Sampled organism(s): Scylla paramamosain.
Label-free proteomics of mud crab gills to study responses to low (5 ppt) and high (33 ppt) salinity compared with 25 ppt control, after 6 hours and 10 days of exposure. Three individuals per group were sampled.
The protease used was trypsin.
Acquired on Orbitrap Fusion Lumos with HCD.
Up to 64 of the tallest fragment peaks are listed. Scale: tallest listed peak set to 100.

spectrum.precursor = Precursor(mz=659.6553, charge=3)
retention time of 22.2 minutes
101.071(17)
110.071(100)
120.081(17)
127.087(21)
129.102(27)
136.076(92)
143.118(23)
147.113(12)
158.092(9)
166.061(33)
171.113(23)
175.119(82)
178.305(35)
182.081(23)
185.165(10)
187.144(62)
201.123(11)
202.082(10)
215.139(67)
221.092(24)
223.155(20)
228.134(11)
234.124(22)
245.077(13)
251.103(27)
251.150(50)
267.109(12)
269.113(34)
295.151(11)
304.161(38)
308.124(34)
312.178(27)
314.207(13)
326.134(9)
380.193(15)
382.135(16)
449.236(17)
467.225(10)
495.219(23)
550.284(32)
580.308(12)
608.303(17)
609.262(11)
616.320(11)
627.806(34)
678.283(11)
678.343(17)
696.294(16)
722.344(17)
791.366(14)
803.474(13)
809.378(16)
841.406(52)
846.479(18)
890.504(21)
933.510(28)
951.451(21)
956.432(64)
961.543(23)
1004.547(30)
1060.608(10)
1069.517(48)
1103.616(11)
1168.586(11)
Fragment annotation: 101.07: Q immonium | 110.07: H immonium | 136.08: Y immonium | 158.09: y_1-NH3 | 175.12: y_1 | 202.08: internal NS | 223.16: a_2 | 228.13: internal LN | 245.08: internal ED | 251.15: b_2 | 267.11: internal HE | 295.15: y_2-NH3 | 312.18: y_2 | 380.19: b_3 | 382.14: internal HED | 449.24: y_3 | 467.23: a_4 | 495.22: b_4 | 550.28: y_4 | 580.31: a_5 | 608.30: b_5 | 678.34: y_5 | 722.34: b_6 | 791.37: b_7-H2O | 809.38: b_7 | 841.41: y_6 | 956.43: y_7 | 1069.52: y_8 | 1168.59: y_9
Hits: {"IHEDLNSVIDYQTHHR": "99%"}
PTMs: none
Molecular formula: C85H129N27O28
Theoretical neutral mass: 1975.9500 Da
Matched intensity: 50%
Backbone bonds with an ion: 14 of 15
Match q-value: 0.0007
Protein: GOLD domain-containing protein (O3P69_006321, A0AAW0U3B7)
Residues: 141-156